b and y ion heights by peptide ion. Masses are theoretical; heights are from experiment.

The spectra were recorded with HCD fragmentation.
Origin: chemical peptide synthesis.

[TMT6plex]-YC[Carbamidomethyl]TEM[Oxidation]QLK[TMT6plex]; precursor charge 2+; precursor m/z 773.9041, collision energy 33
1. (376.276,100) y1
2. (393.234,79) b1
3. (489.360,39) y2
4. (553.264,35) b2
5. (617.418,28) y3
6. (654.312,19) b3
7. (764.454,10) y4
8. (783.354,46) b4
9. (893.496,4) y5
10. (930.390,4) b5
11. (1058.448,8) b6
12. (1154.575,8) y7
13. (1171.532,7) b7

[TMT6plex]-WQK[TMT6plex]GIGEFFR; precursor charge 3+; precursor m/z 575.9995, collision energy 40
1. (175.119,68) y1
2. (322.187,6) y2
3. (416.250,21) b1
4. (451.287,14) b3 2+
5. (469.256,30) y3
6. (479.797,27) b4 2+
7. (536.339,21) b5 2+
8. (544.308,11) b2
9. (564.850,27) b6 2+
10. (591.845,13) y8 2+
11. (598.298,2) y4
12. (629.371,100) b7 2+
13. (655.320,16) y5
14. (655.875,27) y9 2+
15. (702.906,33) b8 2+
16. (768.404,7) y6
17. (776.440,18) b9 2+
18. (825.425,17) y7

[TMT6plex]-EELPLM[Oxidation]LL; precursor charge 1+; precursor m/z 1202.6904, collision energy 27
1. (359.213,7) b1
2. (392.221,2) y3
3. (488.255,26) b2
4. (601.339,100) b3
5. (602.358,23) y5
6. (698.392,6) b4
7. (715.442,6) y6
8. (811.476,20) b5
9. (958.512,19) b6
10. (1071.596,20) b7

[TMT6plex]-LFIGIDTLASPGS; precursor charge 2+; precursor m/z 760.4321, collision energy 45
1. (106.050,2) y1
2. (163.071,5) y2
3. (260.124,87) y3
4. (343.254,80) b1
5. (347.156,10) y4
6. (490.323,100) b2
7. (603.407,44) b3
8. (660.428,97) b4
9. (773.512,22) b5
10. (888.539,68) b6
11. (989.587,18) b7
12. (1102.671,4) b8

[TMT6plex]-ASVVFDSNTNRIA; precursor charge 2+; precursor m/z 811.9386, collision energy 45
1. (203.139,3) y2
2. (301.207,62) b1
3. (359.240,11) y3
4. (388.239,100) b2
5. (473.283,12) y4
6. (487.308,94) b3
7. (586.376,74) b4
8. (688.374,3) y6
9. (733.445,11) b5
10. (775.406,63) y7
11. (848.472,37) b6
12. (890.433,6) y8
13. (935.504,8) b7
14. (1037.501,5) y9
15. (1049.547,6) b8
16. (1136.569,4) y10
17. (1322.670,3) y12

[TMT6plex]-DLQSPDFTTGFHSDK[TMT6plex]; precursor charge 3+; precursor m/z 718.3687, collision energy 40
1. (345.197,58) b1
2. (358.200,28) y4 2+
3. (376.276,85) y1
4. (431.735,2) y5 2+
5. (458.281,44) b2
6. (460.245,2) y6 2+
7. (491.303,34) y2
8. (510.769,3) y7 2+
9. (578.335,100) y3
10. (586.340,80) b3
11. (673.372,67) b4
12. (715.394,28) y4
13. (770.425,1) b5
14. (862.462,5) y5
15. (885.452,67) b6
16. (919.484,9) y6
17. (1020.531,5) y7
18. (1032.520,8) b7
19. (1121.579,2) y8
20. (1133.568,3) b8
21. (1234.615,1) b9
22. (1291.637,4) b10
23. (1438.705,1) b11

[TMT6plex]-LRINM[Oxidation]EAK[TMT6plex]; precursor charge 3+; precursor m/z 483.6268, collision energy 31
1. (250.181,17) b2 2+
2. (363.745,8) b4 2+
3. (376.276,58) y1
4. (447.313,100) y2
5. (501.784,17) b6 2+
6. (576.355,42) y3